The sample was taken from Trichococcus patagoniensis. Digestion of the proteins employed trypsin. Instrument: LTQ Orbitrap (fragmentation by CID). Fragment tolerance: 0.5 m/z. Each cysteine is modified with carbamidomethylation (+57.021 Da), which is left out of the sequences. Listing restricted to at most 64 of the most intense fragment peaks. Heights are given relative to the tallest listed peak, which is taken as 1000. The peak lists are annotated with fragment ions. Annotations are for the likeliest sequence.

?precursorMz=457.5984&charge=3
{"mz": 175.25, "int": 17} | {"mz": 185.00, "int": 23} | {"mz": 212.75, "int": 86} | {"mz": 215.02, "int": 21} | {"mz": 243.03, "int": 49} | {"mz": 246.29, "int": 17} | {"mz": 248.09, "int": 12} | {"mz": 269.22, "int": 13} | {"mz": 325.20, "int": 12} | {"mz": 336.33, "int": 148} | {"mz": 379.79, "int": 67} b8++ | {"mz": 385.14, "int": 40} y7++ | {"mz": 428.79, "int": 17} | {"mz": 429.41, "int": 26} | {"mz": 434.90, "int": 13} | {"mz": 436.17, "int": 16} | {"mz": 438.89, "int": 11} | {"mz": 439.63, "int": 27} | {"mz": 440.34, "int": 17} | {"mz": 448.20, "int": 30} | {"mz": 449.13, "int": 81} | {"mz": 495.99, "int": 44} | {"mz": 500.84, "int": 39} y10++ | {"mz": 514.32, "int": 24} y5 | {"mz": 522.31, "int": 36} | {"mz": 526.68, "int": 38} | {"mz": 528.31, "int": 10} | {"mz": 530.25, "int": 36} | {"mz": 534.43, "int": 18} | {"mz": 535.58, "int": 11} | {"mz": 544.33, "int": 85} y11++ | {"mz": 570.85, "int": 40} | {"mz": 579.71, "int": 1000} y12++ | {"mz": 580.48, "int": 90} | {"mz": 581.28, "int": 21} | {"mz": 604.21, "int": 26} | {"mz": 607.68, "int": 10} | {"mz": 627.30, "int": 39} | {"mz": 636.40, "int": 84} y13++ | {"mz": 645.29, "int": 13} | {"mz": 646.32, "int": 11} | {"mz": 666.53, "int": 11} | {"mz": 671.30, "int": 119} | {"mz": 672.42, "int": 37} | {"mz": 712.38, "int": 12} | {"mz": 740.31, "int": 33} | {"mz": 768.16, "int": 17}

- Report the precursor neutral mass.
  It comes to 1369.773 Da, via (m/z − 1.00728) × 3.

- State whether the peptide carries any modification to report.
  No.

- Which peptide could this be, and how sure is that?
  #1 VLASGSSRVPAAQK: 99%

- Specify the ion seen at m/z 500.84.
  m/z 500.84 represents y10++, namely the last 10 residues (GSSRVPAAQK), charge 2+.

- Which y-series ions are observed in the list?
  y5, y7, y10, y11, y12 and y13.

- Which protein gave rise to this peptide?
  Transcriptional regulatory protein LevR (C8U37_10880, A0A2T5IL34), residues 104 to 117.

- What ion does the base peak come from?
  Identity of m/z 579.71: y12++ - the last 12 residues (ASGSSRVPAAQK), charge 2+.